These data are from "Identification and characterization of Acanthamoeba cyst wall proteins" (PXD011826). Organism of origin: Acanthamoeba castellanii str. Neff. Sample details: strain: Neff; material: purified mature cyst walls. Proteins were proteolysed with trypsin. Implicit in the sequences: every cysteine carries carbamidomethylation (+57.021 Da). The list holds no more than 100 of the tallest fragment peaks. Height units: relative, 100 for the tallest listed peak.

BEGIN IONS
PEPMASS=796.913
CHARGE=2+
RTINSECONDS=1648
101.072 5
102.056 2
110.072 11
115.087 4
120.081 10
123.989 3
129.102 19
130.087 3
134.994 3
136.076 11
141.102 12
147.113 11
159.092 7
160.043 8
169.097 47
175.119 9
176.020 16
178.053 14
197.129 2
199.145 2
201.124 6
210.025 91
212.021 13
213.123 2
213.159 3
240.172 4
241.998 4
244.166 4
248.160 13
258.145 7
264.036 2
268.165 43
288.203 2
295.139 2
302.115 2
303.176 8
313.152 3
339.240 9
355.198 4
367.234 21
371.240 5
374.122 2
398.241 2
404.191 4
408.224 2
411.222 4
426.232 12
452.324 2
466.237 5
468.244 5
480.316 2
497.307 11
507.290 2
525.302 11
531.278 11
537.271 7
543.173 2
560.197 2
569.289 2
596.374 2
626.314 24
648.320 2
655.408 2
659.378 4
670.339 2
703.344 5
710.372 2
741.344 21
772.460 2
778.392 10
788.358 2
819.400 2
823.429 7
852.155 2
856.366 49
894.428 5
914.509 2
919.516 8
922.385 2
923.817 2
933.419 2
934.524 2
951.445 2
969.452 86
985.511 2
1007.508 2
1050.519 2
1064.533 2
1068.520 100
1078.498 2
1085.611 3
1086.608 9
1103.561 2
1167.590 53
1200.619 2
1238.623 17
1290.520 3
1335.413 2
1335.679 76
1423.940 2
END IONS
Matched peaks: y1 147.113; y2 248.160; y3 411.222; y4 468.244; y5 569.289; y6 626.314; y7 741.344; y8 856.366; y9 969.452; y10 1068.520; y11 1167.590; y12 1238.623; y13 1335.679; b3 258.145; b4 355.198; b5 426.232; b6 525.302; y1-H2O 129.102; y1-NH3 130.087; y9-H2O 951.445; y10-H2O 1050.519; b5-H2O 408.224; b6-H2O 507.290; b11-NH3 1007.508; a5 398.241; a6 497.307; internal-PA-CO 141.102; internal-PA 169.097; internal-VV 199.145; internal-VI 213.159; internal-GLP 268.165; internal-PAVV 367.234; internal-PAVVI 480.316; imm. Y 136.076
Interpretation: SGLPAVVIDN(+0.98)GTGYTK (confident)
Modified residues: deamidation on N10 | Formula: C70H113N17O25 | Monoisotopic mass: 1591.8094 Da | Explained intensity: 64% | Protein: Actinrelated protein 3, putative (ACA1_396540, L8HDK5) | Location: 4-19 | Species: Acanthamoeba castellanii | Precursor neutral mass: 1591.811 Da